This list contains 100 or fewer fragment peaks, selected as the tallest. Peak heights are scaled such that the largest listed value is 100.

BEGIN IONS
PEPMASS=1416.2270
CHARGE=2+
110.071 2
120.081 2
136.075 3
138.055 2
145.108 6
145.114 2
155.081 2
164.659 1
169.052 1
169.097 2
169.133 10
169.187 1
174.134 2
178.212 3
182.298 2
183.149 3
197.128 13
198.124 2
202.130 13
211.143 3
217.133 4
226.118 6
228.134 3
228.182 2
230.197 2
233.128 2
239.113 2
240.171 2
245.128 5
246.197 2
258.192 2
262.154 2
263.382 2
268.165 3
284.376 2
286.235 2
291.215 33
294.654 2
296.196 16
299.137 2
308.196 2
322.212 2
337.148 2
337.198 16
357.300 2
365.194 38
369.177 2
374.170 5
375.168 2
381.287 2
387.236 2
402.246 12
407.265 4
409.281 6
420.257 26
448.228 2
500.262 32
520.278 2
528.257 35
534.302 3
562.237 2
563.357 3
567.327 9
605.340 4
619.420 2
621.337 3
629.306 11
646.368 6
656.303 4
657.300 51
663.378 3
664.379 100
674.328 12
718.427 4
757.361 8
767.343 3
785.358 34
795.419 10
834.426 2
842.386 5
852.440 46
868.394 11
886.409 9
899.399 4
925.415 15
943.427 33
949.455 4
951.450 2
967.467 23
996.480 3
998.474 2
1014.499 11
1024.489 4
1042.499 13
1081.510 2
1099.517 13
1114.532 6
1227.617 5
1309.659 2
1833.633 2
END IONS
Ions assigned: 291.215 y(1), 420.257 y(2), 567.327 y(3), 664.379 y(4), 795.419 y(5), 852.440 y(6), 967.467 y(7), 1114.532 y(8), 1227.617 y(9), 202.130 b(1), 365.194 b(2), 528.257 b(3), 657.300 b(4), 785.358 b(5), 886.409 b(6), 943.427 b(7), 1042.499 b(8), 1099.517 b(9), 1309.659 b(11), 402.246 y(2)-H2O, 646.368 y(4)-H2O, 834.426 y(6)-H2O, 949.455 y(7)-H2O, 767.343 b(5)-H2O, 868.394 b(6)-H2O, 925.415 b(7)-H2O, 1024.489 b(8)-H2O, 1081.510 b(9)-H2O, 174.134 a(1), 337.198 a(2), 500.262 a(3), 629.306 a(4), 757.361 a(5), 1014.499 a(8), 155.081 int GP, 169.133 int PV-CO, 183.149 int PL-CO, 197.128 int PV, 211.143 int PL, 217.133 int PF-CO, 245.128 int PF, 268.165 int GPL, 296.196 int PVV, 308.196 int PLP, 374.170 int PFE, 407.265 int PLPV, 409.281 int LPVV, 619.420 int PLPVVL, 120.081 imm F, 136.075 imm Y, 145.108 cleaved tag
Rank 1: [+144.1021]-GYYEQTGVGPLPVVLFN[+0.9840]GMPFEK[+144.1021] [near certain, 99%]
Molecular formula: C128[13C]6H199N27[15N]2O36S
Theoretical neutral mass: 2830.4495 Da
Explained intensity: 86%
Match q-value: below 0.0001
From protein: UDP-glucose:glycoprotein glucosyltransferase 1 (Uggt1, Q6P5E4)
Species: Mus musculus
Order not fixed by the main ion series: P10-L11, P12-V14

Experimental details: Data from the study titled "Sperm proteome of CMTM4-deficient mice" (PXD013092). The sample is from Mus musculus. Protease used: trypsin. Run on Q Exactive.